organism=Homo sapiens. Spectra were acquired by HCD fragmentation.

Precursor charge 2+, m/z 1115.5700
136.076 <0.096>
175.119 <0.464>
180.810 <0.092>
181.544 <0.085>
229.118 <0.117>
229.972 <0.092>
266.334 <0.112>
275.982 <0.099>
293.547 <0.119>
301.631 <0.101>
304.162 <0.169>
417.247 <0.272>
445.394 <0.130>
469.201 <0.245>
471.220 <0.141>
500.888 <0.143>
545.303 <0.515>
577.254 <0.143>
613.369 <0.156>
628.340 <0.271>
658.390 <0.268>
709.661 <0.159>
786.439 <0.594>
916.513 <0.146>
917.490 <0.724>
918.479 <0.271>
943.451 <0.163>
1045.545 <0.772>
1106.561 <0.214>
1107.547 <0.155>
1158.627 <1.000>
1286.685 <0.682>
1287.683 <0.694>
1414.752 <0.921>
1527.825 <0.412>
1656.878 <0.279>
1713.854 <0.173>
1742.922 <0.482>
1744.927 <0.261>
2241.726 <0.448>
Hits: {"SSGPSASQLQQLQMQLQLER isolated at M+1": 0.90}
Chemical formula: C92H157N29O33S | Bonds covered: 13 of 19 | Observed mass: 2229.125 Da (M+1 peak) | Residues whose order the peaks leave open: S1-A6, S7-Q8
Fragment assignments:
175.119 → y1
304.162 → y2
417.247 → y3
469.201 → b6-H2O
471.220 → internal-PSASQ
545.303 → y4
658.390 → y5
786.439 → y6
917.490 → y7
943.451 → b10
1045.545 → y8
1106.561 → precursor-NH3^2
1158.627 → y9
1286.685 → y10
1287.683 → y10+i
1414.752 → y11
1527.825 → y12
1742.922 → y14